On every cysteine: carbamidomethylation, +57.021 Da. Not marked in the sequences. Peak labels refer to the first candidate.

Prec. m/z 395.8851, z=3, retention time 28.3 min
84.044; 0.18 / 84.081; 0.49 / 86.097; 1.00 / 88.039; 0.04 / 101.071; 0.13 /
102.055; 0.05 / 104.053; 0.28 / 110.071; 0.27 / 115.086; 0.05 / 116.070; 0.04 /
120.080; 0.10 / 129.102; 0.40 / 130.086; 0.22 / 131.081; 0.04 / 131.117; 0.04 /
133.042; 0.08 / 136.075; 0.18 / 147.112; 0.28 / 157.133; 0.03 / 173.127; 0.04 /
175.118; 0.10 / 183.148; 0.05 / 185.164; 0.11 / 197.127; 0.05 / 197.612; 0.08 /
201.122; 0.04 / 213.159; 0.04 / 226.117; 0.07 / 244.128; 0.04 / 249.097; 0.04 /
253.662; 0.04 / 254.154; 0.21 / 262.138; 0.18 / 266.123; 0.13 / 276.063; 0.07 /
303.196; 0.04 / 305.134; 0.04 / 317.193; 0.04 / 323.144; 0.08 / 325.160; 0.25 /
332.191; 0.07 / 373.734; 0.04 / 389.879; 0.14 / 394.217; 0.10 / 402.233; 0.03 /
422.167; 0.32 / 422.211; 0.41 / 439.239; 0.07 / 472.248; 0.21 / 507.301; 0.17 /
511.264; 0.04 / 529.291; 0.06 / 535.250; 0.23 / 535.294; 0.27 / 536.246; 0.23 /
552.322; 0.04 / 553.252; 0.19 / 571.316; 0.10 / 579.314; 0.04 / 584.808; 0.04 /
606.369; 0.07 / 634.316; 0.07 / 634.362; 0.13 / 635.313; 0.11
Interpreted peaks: 147.11 = y1+ | 262.14 = y2+ | 422.17 = y3+ | 535.25 = y4+ | 634.32 = y5+ | 529.29 = y9++ | 439.24 = b4+ | 552.32 = b5+ | 129.10 = y1-H2O+ | 130.09 = y1-NH3+ | 244.13 = y2-H2O+ | 325.16 = b3-NH3+ | 422.21 = b4-NH3+ | 535.29 = b5-NH3+ | 634.36 = b6-NH3+ | 317.19 = b6-H2O++ | 373.73 = b7-H2O++ | 511.26 = b9-H2O++ | 101.07 = a1+ | 389.88 = p-H2O+++ | 185.16 = int. IV-CO | 213.16 = int. IV | 276.06 = int. CD | 84.04 = immonium Q-NH3 | 84.08 = immonium K-NH3 | 86.10 = immonium L/I | 88.04 = immonium D | 133.04 = immonium C(cam)
Putative peptide: QGRPIVICDK (confidence 0.99)
Modifications: only the fixed ones
Molecular formula: C50H88N16O15S
Mass error: -0.1 ppm
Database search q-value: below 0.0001
Taxon: Sparus aurata
Observed mass: 1184.633 Da
Order not shown by the fragments: G2-P4

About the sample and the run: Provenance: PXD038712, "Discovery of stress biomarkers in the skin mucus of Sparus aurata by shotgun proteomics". The sample is from Sparus aurata. The sample: material: skin mucus; treatment: hypoxia. Digestion protease: trypsin. Acquisition instrument: Q Exactive.